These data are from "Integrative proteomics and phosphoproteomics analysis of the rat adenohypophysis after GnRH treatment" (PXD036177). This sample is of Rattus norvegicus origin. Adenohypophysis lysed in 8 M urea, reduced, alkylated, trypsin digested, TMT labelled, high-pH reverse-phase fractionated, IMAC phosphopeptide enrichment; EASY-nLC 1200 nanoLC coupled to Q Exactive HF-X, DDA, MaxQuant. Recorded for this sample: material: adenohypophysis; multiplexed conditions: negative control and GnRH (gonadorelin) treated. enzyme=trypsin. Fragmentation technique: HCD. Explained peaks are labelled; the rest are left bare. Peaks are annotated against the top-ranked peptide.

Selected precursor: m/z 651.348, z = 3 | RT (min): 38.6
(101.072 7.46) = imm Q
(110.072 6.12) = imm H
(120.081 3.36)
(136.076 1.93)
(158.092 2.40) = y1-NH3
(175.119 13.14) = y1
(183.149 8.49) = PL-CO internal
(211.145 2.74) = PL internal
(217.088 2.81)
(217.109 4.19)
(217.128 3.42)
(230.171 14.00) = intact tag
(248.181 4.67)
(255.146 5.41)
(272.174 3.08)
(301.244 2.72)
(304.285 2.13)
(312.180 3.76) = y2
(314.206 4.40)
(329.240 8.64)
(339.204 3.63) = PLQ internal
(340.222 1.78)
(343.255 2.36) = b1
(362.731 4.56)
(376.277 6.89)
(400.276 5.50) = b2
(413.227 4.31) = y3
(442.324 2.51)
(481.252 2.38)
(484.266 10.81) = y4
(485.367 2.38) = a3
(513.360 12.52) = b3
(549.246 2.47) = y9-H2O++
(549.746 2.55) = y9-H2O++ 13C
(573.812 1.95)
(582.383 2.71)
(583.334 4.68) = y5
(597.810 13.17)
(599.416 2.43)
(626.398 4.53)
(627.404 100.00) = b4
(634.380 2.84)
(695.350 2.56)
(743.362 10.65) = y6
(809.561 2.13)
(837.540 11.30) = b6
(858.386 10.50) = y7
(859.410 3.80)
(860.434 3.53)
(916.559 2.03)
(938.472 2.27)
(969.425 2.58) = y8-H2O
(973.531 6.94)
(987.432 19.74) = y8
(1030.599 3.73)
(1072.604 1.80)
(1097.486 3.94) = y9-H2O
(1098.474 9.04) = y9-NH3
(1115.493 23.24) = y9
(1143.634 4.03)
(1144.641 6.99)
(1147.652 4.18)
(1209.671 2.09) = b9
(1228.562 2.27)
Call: (+229.16)-LGLNPLQEDC(+57.02)VATHR
Assignment confidence: 0.99
Next best: none
Elemental formula: C80[13C]4H139N24[15N]O26S | Theoretical neutral mass: 1951.0148 Da | Explained intensity: 69% | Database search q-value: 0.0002 | Protein match: Hexokinase-2 (Hk2, P27881)